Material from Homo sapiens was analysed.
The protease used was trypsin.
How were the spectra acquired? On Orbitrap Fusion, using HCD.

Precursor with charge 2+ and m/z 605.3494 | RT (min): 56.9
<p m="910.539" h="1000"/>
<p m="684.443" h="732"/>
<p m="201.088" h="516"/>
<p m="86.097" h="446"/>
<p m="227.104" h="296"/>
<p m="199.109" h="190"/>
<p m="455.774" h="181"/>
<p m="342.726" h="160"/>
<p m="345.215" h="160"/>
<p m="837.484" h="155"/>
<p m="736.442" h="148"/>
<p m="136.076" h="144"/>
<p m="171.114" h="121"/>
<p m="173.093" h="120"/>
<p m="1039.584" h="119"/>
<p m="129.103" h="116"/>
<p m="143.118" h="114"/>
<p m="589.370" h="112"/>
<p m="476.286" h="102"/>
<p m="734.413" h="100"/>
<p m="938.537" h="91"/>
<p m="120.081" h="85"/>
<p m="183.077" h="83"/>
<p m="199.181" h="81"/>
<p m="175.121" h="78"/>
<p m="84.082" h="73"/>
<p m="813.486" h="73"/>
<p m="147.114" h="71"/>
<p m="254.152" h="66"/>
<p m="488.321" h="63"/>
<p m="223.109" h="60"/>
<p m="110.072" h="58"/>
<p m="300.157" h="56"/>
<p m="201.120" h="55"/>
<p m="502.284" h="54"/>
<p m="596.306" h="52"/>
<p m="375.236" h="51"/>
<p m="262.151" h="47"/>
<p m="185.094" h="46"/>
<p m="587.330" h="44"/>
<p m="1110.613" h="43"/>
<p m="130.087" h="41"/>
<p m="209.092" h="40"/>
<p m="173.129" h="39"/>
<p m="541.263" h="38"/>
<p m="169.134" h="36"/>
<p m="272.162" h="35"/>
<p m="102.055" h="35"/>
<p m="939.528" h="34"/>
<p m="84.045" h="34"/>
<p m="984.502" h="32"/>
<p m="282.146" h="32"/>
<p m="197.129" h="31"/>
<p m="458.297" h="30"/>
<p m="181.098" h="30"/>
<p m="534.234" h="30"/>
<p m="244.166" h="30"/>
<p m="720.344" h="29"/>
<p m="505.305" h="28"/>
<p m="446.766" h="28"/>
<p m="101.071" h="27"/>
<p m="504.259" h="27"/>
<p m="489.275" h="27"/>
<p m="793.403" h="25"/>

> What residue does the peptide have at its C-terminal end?
Arginine (R)

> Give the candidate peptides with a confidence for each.
VATTTFITLSR
Assignment confidence: 99%

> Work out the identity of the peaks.
86.097 is imm. L/I, 120.081 is imm. F, 143.118 is a2, 171.114 is b2, 175.121 is y1, 244.166 is a3, 254.152 is b3-18, 262.151 is y2, 272.162 is b3, 375.236 is y3, 476.286 is y4, 589.370 is y5, 734.413 is b7, 736.442 is y6, 837.484 is y7, 938.537 is y8, 1039.584 is y9, 1110.613 is y10
Probable second peptide in the scan: EAVPEPVLLSR, 2+, precursor 605.35. Ions: 201.088 is b2, 300.157 is b3, 488.321 is y4, 684.443 is y6, 813.486 is y7, 910.539 is y8